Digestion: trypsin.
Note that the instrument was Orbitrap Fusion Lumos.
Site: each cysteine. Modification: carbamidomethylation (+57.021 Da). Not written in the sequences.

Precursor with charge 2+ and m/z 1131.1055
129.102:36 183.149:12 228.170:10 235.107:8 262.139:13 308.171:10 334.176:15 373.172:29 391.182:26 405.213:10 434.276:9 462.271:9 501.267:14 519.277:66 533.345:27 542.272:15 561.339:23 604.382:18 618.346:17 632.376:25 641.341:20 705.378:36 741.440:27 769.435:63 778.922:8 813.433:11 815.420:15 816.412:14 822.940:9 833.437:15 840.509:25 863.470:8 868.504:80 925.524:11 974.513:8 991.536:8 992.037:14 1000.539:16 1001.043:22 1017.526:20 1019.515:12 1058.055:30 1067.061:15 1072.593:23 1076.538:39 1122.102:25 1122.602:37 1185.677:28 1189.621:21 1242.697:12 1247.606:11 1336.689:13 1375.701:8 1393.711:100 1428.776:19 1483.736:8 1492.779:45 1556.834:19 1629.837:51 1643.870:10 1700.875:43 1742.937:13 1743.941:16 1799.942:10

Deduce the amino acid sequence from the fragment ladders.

The neutral mass calculated from the precursor m/z 1131.1055 and charge 2+ is 2260.196 Da.

Reading the y ions from the C-terminus, with water plus a proton (19.018) as the start:
y2 262.139: +243.121 = a mass that would fit D + K, or R + S
y3 391.182: +129.043 = E
y4 519.277: +128.095 = K
y5 618.346: +99.069 = V
y6 705.378: +87.032 = S
y7 833.437: +128.059 = Q
y8 1019.515: +186.078 = W
y9 1076.538: +57.023 = G
y10 1189.621: +113.083 = L/I
y11 1336.689: +147.068 = F
y12 1393.711: +57.022 = G
y13 1492.779: +99.068 = V
y14 1629.837: +137.058 = H
y15 1700.875: +71.038 = A
y16 1799.942: +99.067 = V
Taking the last y ion from MH+ leaves 461.26 = an open gap

b series (read from the N-terminus; start 1.007, a proton):
b2 228.170: +227.163 = a mass that would fit K + V
b4 462.271: +234.101 = a mass that would fit A + Y, or F + S, or H + P
b5 561.339: +99.068 = V
b6 632.376: +71.037 = A
b7 769.435: +137.059 = H
b8 868.504: +99.069 = V
b9 925.524: +57.020 = G
b10 1072.593: +147.069 = F
b11 1185.677: +113.084 = L/I
b12 1242.697: +57.020 = G
b13 1428.776: +186.079 = W
b14 1556.834: +128.058 = Q
b15 1643.870: +87.036 = S
b16 1742.937: +99.067 = V

What the steps support is [gap 227.163][gap 234.101]VAHVGFLGWQSVKE[gap 243.121]; they leave the rest open. Mass does not tell L from I, so L stands for either.

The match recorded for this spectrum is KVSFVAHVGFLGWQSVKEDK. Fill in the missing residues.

KV weighs 227.163, for the gap of 227.163.
SF weighs 234.100, for the gap of 234.101.
DK weighs 243.122, for the gap of 243.121.
Peptide mass: 2260.200 Da (calculated).

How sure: confident, 99%
Explained peaks:
* 129.102 = y(1)-H2O
* 228.170 = b(2)
* 235.107 = int(SF)
* 262.139 = y(2)
* 308.171 = int(VAH)
* 334.176 = int(VSF)
* 373.172 = y(3)-H2O
* 391.182 = y(3)
* 405.213 = int(SFVA)
* 434.276 = a(4)
* 462.271 = b(4)
* 501.267 = y(4)-H2O
* 519.277 = y(4)
* 533.345 = a(5)
* 561.339 = b(5)
* 604.382 = a(6)
* 618.346 = y(5)
* 632.376 = b(6)
* 705.378 = y(6)
* 741.440 = a(7)
* 769.435 = b(7)
* 778.922 = b(14)(2+)
* 813.433 = b(15)-H2O(2+)
* 815.420 = y(14)(2+)
* 816.412 = y(7)-NH3
* 833.437 = y(7)
* 840.509 = a(8)
* 868.504 = b(8)
* 925.524 = b(9)
* 991.536 = b(18)-H2O(2+)
* 992.037 = b(18)-NH3(2+)
* 1000.539 = b(18)(2+)
* 1001.043 = b(18)(2+) M+1
* 1017.526 = y(18)(2+)
* 1019.515 = y(8)
* 1058.055 = b(19)(2+)
* 1067.061 = y(19)(2+)
* 1072.593 = b(10)
* 1076.538 = y(9)
* 1122.102 = precursor-H2O(2+)
* 1122.602 = precursor-NH3(2+)
* 1185.677 = b(11)
* 1189.621 = y(10)
* 1242.697 = b(12)
* 1336.689 = y(11)
* 1375.701 = y(12)-H2O
* 1393.711 = y(12)
* 1428.776 = b(13)
* 1492.779 = y(13)
* 1556.834 = b(14)
* 1629.837 = y(14)
* 1643.870 = b(15)
* 1700.875 = y(15)
* 1742.937 = b(16)
* 1743.941 = b(16) M+1
* 1799.942 = y(16)